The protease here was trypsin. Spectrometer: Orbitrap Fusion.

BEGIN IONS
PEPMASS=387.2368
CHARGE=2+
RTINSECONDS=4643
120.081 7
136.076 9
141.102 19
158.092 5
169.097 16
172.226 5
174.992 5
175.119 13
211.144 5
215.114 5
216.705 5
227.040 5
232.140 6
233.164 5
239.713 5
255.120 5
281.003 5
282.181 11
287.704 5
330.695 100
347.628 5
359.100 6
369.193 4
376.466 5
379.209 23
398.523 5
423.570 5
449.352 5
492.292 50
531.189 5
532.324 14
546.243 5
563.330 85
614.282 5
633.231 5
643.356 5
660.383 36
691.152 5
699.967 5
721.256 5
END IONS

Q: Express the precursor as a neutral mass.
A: From (m/z − 1.00728) × 2 we get 772.459 Da.

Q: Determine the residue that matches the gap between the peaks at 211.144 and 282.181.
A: Subtraction gives 71.037, which matches the residue mass of alanine (A) (71.037).

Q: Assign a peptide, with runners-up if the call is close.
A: IPALFGR [firm]

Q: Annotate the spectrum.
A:
imm. F: 120.081
PA-28 internal: 141.102
y1-17: 158.092
PA internal: 169.097
y1: 175.119
b2: 211.144
y2-17: 215.114
y2: 232.140
b3: 282.181
y6^2+: 330.695
y3: 379.209
y4: 492.292
y5: 563.330
y6-17: 643.356
y6: 660.383